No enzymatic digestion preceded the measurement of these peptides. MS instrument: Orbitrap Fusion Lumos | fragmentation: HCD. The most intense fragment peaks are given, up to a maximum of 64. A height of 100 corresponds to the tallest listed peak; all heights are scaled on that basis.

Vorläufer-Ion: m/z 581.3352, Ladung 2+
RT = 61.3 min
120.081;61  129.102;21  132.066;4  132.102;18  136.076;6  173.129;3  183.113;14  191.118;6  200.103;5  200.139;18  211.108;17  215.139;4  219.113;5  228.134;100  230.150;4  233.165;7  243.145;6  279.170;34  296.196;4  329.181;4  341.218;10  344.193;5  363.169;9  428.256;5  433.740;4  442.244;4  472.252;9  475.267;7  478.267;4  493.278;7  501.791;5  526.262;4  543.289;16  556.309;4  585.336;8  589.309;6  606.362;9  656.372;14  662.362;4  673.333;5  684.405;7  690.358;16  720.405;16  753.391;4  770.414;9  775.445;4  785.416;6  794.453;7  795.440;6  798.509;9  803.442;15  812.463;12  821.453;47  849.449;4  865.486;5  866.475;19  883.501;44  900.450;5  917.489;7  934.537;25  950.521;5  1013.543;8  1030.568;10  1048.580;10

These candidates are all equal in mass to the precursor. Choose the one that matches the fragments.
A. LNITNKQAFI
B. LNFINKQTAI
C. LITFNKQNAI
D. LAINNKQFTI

(A)
Tally of matched b and y ions: 15 for A, 5 for B, 4 for C and 3 for D.

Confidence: secure
Annotated peaks: 120.08 is imm. F; 132.10 is y1; 191.12 is AF-CO internal; 200.10 is QA internal; 200.14 is a2; 211.11 is b2-NH3; 215.14 is IT internal; 219.11 is AF internal; 228.13 is b2; 243.15 is NK internal; 279.17 is y2; 329.18 is NIT internal; 341.22 is b3; 344.19 is TNK internal; 433.74 is b8-NH3^2+; 442.24 is NKQA internal; 472.25 is TNKQ internal; 475.27 is KQAF internal; 478.27 is y4; 556.31 is b5; 606.36 is y5; 684.41 is b6; 720.41 is y6; 794.45 is b7-H2O; 795.44 is b7-NH3; 803.44 is y7-H2O; 812.46 is b7; 821.45 is y7; 865.49 is b8-H2O; 866.48 is b8-NH3; 883.50 is b8; 934.54 is y8; 1013.54 is b9-NH3; 1030.57 is b9; 1048.58 is y9